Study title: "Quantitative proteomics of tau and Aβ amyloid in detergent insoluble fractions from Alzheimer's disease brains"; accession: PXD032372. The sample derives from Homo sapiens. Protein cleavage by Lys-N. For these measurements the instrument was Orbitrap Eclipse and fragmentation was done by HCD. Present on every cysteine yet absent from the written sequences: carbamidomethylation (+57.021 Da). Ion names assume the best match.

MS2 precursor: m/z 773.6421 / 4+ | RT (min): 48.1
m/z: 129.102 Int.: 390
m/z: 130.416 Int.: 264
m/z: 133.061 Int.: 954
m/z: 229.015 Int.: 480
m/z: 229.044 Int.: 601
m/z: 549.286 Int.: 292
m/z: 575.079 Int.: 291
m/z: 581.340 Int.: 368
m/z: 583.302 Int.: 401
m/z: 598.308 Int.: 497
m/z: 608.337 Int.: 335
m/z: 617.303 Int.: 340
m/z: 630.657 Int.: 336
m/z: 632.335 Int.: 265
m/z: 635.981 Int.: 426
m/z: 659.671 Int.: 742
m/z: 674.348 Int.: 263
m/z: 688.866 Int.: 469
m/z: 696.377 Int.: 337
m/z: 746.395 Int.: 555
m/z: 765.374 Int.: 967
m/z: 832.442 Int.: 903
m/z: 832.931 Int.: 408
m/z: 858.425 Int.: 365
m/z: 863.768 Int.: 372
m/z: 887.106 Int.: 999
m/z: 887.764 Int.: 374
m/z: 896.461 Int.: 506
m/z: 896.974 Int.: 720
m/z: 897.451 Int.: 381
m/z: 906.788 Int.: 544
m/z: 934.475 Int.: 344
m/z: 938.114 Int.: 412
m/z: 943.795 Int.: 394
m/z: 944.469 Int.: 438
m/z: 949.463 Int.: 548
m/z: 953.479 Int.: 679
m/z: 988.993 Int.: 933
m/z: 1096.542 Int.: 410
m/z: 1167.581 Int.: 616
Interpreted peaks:
133.061	y1
549.286	y9-H2O++
632.335	b11++
635.981	b17+++
659.671	b18+++
688.866	b12++
746.395	b13++
832.442	b15++
858.425	y15++
863.768	b23+++
896.461	b16++
944.469	b17-H2O++
949.463	b25+++
953.479	b17++
988.993	b18++
Possible sequences: {"KTAQRADLQNHLDTAQNALQDKQQELN": "90%"}
PTMs: none; Matched intensity: 42%; Bonds covered: 10 of 26; Organism: Homo sapiens; Neutral mass: 3090.539 Da; Order not fixed by the main ion series: K1-H11, T14-A15, L19-Q23, Q24-E25